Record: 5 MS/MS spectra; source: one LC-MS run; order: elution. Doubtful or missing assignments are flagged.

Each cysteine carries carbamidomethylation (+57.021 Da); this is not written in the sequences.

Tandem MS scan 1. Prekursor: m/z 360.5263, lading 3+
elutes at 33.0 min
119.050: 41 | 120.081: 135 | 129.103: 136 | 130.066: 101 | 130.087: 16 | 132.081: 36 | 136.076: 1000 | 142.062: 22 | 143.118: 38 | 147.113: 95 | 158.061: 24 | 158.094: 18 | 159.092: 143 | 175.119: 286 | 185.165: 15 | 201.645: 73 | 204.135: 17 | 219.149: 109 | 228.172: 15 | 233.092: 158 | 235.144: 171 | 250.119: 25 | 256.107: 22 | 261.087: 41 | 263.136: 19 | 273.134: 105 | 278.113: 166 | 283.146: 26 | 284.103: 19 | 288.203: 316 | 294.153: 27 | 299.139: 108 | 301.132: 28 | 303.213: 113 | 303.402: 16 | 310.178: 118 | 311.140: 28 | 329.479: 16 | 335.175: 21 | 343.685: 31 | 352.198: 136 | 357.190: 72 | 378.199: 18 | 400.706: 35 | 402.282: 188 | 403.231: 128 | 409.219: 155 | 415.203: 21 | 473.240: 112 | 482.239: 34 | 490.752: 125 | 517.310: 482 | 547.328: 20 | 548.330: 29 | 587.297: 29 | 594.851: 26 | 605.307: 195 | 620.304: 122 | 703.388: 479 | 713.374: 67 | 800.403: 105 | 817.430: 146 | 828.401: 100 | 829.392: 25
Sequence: VYNWDVKR (99%)
Formula: C50H74N14O13 | Calculated monoisotopic mass: 1078.5560 Da | Order not shown by the fragments: none
Fragment annotation: 136.076 is imm. Y, 158.094 is y1-17, 159.092 is imm. W, 175.119 is y1, 201.645 is y3^2, 228.172 is int VK, 235.144 is a2, 250.119 is int YN-28, 263.136 is b2, 273.134 is int NW-28, 278.113 is int YN, 301.132 is int NW, 303.213 is y2, 343.685 is y5-17^2, 352.198 is y5^2, 400.706 is y6-17^2, 402.282 is y3, 409.219 is y6^2, 482.239 is y7-17^2, 490.752 is y7^2, 517.310 is y4, 703.388 is y5, 800.403 is y6-17, 817.430 is y6

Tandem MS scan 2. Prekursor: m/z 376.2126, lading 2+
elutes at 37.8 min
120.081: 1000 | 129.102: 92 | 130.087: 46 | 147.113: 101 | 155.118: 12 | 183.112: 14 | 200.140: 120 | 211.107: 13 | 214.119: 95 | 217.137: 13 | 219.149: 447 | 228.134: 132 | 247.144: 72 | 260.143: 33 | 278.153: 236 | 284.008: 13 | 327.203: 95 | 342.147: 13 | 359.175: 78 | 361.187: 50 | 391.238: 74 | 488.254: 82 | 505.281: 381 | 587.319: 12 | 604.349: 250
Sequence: FVNLMK (99%)
Formula: C35H58N8O8S | Calculated monoisotopic mass: 750.4098 Da | Order not shown by the fragments: none
Fragment annotation: 120.081 is imm. F, 129.102 is y1-18, 130.087 is y1-17, 147.113 is y1, 200.140 is int NL-28, 214.119 is int VN, 219.149 is a2, 228.134 is int NL, 247.144 is b2, 260.143 is y2-18, 278.153 is y2, 327.203 is int VNL, 359.175 is int NLM, 361.187 is b3, 391.238 is y3, 488.254 is y4-17, 505.281 is y4, 587.319 is y5-17, 604.349 is y5

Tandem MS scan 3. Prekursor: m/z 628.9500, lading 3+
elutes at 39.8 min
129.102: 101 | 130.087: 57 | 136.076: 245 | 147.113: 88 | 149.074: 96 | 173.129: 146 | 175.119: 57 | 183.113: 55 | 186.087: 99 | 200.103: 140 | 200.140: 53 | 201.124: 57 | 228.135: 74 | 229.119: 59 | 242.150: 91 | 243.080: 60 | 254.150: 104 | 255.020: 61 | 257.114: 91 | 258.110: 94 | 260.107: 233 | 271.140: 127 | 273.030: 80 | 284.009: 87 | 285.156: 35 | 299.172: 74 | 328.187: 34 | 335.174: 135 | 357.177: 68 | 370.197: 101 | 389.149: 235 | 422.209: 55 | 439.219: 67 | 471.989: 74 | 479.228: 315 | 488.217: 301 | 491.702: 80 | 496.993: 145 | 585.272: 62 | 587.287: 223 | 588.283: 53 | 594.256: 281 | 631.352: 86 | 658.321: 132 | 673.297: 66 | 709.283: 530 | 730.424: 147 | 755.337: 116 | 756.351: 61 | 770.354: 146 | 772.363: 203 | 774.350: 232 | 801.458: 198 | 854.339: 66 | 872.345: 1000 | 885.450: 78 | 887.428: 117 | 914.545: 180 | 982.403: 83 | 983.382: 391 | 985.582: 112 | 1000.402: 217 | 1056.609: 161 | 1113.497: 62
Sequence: MQEVVANLQYDDGSGMK (90%)
Formula: C78H125N21O29S2 | Calculated monoisotopic mass: 1883.8393 Da | Order not shown by the fragments: G15-M16
Fragment annotation: 129.102 is y1-18, 130.087 is y1-17, 136.076 is imm. Y, 147.113 is y1, 186.087 is int AN, 200.140 is int NL-28, 201.124 is int EV-28, 228.135 is int NL, 229.119 is int EV, 242.150 is int LQ, 243.080 is b2-17, 258.110 is int QE, 260.107 is b2, 285.156 is int VAN, 299.172 is int ANL, 328.187 is int EVV, 335.174 is y3, 357.177 is int QEV, 389.149 is b3, 422.209 is y4, 479.228 is y5, 488.217 is b4, 491.702 is y9-18^2, 585.272 is y16^3, 587.287 is b5, 594.256 is y6, 658.321 is b6, 709.283 is y7, 755.337 is b7-17, 772.363 is b7, 854.339 is y8-18, 872.345 is y8, 885.450 is b8, 983.382 is y9-17, 1000.402 is y9, 1113.497 is y10

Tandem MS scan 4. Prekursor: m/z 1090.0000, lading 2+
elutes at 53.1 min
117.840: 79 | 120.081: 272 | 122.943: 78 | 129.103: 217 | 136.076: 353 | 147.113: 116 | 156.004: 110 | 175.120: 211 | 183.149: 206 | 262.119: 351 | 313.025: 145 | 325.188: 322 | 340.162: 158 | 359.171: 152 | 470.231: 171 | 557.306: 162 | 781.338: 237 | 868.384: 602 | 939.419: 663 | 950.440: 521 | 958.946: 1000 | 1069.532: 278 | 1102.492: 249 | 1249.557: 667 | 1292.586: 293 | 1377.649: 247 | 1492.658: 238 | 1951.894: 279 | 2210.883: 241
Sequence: FNPLNTNQFYASSMEGTTR isolated at M+1 (85%)
Formula: C94H140N26O32S | Calculated monoisotopic mass: 2176.9848 Da | Order not shown by the fragments: F1-N2, L4-Q8, S12-T18
Fragment annotation: 120.081 is imm. F, 136.076 is imm. Y, 175.120 is y1, 262.119 is b2, 325.188 is int NPL, 359.171 is b3, 868.384 is y8, 939.419 is y9, 950.440 is y17-17^2, 958.946 is y17^2, 1102.492 is y10, 1249.557 is y11

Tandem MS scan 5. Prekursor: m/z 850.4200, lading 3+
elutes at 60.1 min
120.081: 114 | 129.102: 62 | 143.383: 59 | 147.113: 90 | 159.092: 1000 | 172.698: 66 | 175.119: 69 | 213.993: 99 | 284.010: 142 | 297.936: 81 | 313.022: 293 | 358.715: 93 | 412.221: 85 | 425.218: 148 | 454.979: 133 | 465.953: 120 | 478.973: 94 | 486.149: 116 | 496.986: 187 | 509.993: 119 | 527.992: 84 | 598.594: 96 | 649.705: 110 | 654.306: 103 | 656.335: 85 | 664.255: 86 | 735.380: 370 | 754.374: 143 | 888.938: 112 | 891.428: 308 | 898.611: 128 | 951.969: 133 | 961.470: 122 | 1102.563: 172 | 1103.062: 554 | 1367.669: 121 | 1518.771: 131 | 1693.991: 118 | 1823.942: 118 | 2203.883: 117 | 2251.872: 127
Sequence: ASWPSVQQGLQQ[+0.9840]SFLHTLDSYR (75%)
Fragment annotation: 120.081 is imm. F, 159.092 is imm. W, 175.119 is y1, 412.221 is int PSVQ, 425.218 is y3, 754.374 is y6, 888.938 is y15-17^2, 891.428 is y7, 961.470 is y16^2, 1103.062 is y19^2, 1367.669 is y11

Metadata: The sample was prepared from Homo sapiens. The proteins underwent trypsin digestion. Fragmentation | HCD.